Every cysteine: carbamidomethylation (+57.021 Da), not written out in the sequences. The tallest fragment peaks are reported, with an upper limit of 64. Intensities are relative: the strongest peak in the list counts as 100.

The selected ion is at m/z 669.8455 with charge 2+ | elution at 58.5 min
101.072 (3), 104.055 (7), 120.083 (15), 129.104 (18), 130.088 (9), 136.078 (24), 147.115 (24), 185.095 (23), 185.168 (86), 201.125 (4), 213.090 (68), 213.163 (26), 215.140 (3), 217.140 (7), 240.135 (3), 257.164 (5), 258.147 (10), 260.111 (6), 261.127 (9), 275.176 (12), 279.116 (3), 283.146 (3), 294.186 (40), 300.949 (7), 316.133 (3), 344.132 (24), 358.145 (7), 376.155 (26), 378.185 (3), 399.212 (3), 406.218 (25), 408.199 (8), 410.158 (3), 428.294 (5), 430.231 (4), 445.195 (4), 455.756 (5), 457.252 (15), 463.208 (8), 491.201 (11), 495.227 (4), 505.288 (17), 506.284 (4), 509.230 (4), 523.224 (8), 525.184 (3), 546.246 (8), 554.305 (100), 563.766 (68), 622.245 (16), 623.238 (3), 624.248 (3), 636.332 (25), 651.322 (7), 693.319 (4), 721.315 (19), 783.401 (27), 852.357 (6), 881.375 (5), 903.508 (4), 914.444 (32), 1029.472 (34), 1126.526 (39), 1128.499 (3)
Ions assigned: 147.115 y1 +K, 275.176 y2 +Q, 406.218 y3 +M, 505.288 y4 +V, 636.332 y5 +M, 783.401 y6 +F, 914.444 y7 +M, 1029.472 y8 +D, 1126.526 y9 +P, 563.766 y9++, 213.163 b2 +LV, 129.104 y1-H2O, 130.088 y1-NH3, 257.164 y2-H2O, 258.147 y2-NH3, 185.168 a2, 185.095 int. PD-CO, 213.090 int. PD, 260.111 int. MQ, 344.132 int. PDM, 491.201 int. PDMF, 509.230 int. MFMV, 622.245 int. PDMFM, 721.315 int. PDMFMV, 101.072 imm. Q, 104.055 imm. M, 120.083 imm. F
Proposed peptide: LVPDMFMVMQK
Match confidence: very high
Not ruled out: nothing close
Elemental formula: C60H99N13O15S3; Error: +16.3 ppm; Cleavages seen: 9 of 10; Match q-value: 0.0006; Order taken from the database: L1-V2

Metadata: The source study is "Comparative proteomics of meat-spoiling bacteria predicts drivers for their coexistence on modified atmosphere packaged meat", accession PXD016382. Experimental condition: material: bacterial cells; medium: meat simulation medium; time: exponential growth phase. Peptides were produced with trypsin as the protease. Which instrument and fragmentation? Q Exactive HF-X and HCD.